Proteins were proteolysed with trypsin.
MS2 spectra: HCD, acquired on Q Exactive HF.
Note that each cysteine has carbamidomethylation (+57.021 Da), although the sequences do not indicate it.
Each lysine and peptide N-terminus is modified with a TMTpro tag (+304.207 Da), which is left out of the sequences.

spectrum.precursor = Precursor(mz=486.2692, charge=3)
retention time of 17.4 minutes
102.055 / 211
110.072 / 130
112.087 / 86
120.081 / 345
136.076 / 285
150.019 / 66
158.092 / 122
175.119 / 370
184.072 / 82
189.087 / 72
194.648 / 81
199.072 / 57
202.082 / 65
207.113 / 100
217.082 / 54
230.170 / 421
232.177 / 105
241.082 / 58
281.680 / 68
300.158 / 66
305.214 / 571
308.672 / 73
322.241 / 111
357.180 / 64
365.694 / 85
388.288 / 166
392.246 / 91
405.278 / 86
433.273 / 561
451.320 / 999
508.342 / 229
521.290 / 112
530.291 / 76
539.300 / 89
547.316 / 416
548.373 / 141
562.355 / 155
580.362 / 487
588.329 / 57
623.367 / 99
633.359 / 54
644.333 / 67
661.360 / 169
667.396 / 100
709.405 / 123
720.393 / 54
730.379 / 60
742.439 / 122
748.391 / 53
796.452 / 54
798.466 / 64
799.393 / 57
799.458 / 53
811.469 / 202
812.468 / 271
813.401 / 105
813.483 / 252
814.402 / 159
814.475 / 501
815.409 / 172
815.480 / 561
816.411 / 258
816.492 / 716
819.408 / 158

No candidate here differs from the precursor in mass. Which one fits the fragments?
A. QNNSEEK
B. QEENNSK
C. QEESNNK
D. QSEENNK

Pick A, QNNSEEK.

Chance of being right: 0.99
Matched peaks:
102.055 immonium E
281.680 y(2)-H2O++
305.214 cleaved tag
405.278 a(1)+
433.273 b(1)+
451.320 y(1)+
530.291 b(2)-NH3+
547.316 b(2)+
562.355 y(2)-H2O+
580.362 y(2)+
633.359 a(3)+
644.333 b(3)-NH3+
661.360 b(3)+
709.405 y(3)+
720.393 a(4)+
730.379 b(4)-H2O+
748.391 b(4)+